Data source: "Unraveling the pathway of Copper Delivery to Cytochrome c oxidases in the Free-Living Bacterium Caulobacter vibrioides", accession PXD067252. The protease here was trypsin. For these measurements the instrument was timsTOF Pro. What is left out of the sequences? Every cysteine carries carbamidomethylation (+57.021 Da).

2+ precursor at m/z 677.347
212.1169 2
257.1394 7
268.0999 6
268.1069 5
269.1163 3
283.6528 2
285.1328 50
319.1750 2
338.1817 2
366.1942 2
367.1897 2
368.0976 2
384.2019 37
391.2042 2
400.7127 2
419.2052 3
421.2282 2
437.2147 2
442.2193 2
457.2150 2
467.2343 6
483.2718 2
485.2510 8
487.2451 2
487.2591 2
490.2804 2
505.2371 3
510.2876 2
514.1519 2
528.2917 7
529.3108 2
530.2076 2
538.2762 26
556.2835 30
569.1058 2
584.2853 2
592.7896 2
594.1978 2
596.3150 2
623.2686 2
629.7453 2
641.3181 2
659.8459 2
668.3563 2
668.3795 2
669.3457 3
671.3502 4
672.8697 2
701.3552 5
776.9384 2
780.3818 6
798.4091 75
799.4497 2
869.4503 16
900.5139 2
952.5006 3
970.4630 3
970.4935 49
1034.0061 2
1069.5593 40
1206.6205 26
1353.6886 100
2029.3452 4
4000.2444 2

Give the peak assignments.
505.2371 [y5+]; 701.3552 [y7+ +PV]; 798.4091 [y8+ +P]; 869.4503 [y9+ +A]; 970.4935 [y10+ +T]; 1069.5593 [y11+ +V]; 1206.6205 [y12+ +H]; 285.1328 [b2+ +FH]; 384.2019 [b3+ +V]; 485.2510 [b4+ +T]; 556.2835 [b5+ +A]; 366.1942 [b3-H2O+]; 467.2343 [b4-H2O+]; 538.2762 [b5-H2O+]; 257.1394 [a2+]; 528.2917 [a5+]; 1353.6886 [parent+]; 338.1817 [int HVT]

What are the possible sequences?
{"FHVTAPPVASGDR": "99%"}

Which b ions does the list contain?
b2, b3, b4 and b5.

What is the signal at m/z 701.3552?
At m/z 701.3552 the ion is y7+, which denotes the last 7 residues (PVASGDR), charge 1+.

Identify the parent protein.
Beta-barrel assembly machine (BAM) protein BamB (bamB, A0A0H3C8T6), residues 118 to 130.

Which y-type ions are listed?
y5, y7, y8, y9, y10, y11 and y12.